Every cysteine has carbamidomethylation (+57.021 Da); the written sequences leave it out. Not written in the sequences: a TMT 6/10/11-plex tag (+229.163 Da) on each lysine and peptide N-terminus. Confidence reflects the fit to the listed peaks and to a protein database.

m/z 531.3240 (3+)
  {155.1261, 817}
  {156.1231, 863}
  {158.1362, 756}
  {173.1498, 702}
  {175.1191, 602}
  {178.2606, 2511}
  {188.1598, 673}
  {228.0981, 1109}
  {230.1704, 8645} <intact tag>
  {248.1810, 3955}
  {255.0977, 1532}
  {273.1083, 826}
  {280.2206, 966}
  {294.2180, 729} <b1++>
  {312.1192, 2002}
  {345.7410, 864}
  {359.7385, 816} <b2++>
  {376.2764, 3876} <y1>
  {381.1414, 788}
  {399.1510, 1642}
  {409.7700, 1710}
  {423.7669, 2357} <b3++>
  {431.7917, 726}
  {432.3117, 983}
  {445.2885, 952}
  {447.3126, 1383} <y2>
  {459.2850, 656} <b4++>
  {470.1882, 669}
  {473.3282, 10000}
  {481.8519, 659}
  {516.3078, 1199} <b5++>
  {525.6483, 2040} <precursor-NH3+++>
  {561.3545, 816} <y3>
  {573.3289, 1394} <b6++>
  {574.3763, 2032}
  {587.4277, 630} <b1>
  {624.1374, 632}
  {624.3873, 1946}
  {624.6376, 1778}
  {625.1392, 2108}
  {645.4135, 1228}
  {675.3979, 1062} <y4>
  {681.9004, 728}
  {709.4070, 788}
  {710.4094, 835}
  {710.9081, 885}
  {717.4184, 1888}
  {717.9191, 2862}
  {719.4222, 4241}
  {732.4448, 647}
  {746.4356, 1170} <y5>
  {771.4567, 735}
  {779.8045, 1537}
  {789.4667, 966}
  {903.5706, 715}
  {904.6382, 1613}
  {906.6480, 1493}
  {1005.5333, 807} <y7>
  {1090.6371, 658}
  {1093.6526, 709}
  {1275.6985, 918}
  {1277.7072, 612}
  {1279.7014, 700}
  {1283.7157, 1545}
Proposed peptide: KMQANNAK
Est. probability: 99%
Elemental formula: C60[13C]12H125N16[15N]3O18S; Monoisotopic mass: 1590.9484 Da; Precursor mass error: +1.1 ppm; Matched intensity: 28%; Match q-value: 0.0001; Residues whose order the peaks leave open: none

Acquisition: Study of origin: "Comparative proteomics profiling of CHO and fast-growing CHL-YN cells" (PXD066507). Taxon: Cricetulus griseus. The sample: tmt channels: CHO-K1-IgG cells, CHL-YN-IgG cells, lung tissue (triplicates); fraction: 24. The enzyme used for digestion was trypsin. The mass spectrometer used was Orbitrap Fusion Lumos, with HCD as the fragmentation method.